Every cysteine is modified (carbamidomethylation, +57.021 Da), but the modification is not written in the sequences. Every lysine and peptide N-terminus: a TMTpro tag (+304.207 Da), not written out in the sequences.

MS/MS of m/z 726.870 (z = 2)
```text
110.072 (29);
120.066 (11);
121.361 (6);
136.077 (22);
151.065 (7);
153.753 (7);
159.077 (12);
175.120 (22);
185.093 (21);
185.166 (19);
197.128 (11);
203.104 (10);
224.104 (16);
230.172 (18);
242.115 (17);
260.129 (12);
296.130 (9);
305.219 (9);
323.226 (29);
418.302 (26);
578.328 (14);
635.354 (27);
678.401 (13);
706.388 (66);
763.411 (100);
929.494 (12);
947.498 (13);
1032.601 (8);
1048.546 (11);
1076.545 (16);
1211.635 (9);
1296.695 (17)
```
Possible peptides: {"LCGAGPSEVGTT": 0.99}
Formula: C54[13C]7H102N14[15N]2O22S; Matched intensity: 62%; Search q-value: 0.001; From protein: L-fucose kinase (Fcsk, Q7TMC8); Protein's organism: Mus musculus
Assignments: 120.066 [y1], 159.077 [GT internal], 185.093 [PS internal], 203.104 [y2-H2O], 224.104 [GPS-H2O internal], 242.115 [GPS internal], 260.129 [y3-H2O], 418.302 [b1], 578.328 [b2], 635.354 [b3], 706.388 [b4], 763.411 [b5], 929.494 [b7-H2O], 947.498 [b7], 1048.546 [a8], 1076.545 [b8]

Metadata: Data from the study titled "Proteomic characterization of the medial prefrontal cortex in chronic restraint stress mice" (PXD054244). Organism(s): Mus musculus. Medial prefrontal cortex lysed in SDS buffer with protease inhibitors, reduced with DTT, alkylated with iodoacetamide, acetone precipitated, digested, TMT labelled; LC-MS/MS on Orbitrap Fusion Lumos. The sample: material: medial prefrontal cortex. The digest was prepared with trypsin. MS used: Orbitrap Fusion Lumos.